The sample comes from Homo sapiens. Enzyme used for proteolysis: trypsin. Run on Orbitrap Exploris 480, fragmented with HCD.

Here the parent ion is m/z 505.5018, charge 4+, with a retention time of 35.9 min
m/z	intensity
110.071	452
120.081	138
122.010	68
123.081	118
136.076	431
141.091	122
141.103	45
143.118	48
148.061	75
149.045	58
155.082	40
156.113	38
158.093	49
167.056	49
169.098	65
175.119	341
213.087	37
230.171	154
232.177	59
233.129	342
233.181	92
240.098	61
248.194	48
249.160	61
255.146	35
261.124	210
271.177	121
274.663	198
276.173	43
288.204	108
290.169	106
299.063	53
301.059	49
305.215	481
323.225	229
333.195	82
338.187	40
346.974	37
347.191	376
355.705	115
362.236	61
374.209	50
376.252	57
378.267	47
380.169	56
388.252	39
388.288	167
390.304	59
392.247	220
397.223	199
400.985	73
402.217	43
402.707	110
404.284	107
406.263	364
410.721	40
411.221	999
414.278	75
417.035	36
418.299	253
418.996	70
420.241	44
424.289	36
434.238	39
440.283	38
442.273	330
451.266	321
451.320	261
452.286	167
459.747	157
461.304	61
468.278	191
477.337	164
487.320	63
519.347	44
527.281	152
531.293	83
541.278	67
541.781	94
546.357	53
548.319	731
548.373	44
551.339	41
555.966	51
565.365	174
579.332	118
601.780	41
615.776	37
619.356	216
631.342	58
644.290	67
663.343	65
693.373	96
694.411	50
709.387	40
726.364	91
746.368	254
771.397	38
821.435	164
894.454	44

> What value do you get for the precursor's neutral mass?
Applying (m/z − 1.00728) × 4 yields 2017.978 Da.

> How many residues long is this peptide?
Its length is 14 residues.

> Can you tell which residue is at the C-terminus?
R = arginine.

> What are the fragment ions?
175.119 is y1 +R; 288.204 is y2 +I; 451.266 is y3 +Y; 548.319 is y4 +P; 274.663 is y4++; 619.356 is y5 +A; 442.273 is b1 +[+304.2071]-H; 579.332 is b2 +H; 290.169 is b2++; 693.373 is b3 +N; 347.191 is b3++; 821.435 is b4 +Q; 411.221 is b4++; 459.747 is b5++ +P; 541.278 is b6++ +Y; 615.776 is b7++ +C[+45.9877]; 644.290 is b8++ +G; 158.093 is y1-NH3; 271.177 is y2-NH3; 434.238 is y3-NH3; 531.293 is y4-NH3; 338.187 is b3-H2O++; 402.217 is b4-H2O++; 402.707 is b4-NH3++; 414.278 is a1; 551.339 is a2; 141.103 is internal AP-CO; 169.098 is internal AP; 233.129 is internal PY-CO; 261.124 is internal PY; 374.209 is internal PYI; 380.169 is internal HNQ; 110.071 is Imm-H; 136.076 is Imm-Y; 305.215 is whole tag

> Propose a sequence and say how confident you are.
[+304.2071]-HHNQPYC[+45.9877]GIAPYIR
Confidence: firm, 99%

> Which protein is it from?
U1 small nuclear ribonucleoprotein 70 kDa (SNRNP70, P08621), residues 33 to 46.

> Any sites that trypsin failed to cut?
Missed sites: 0.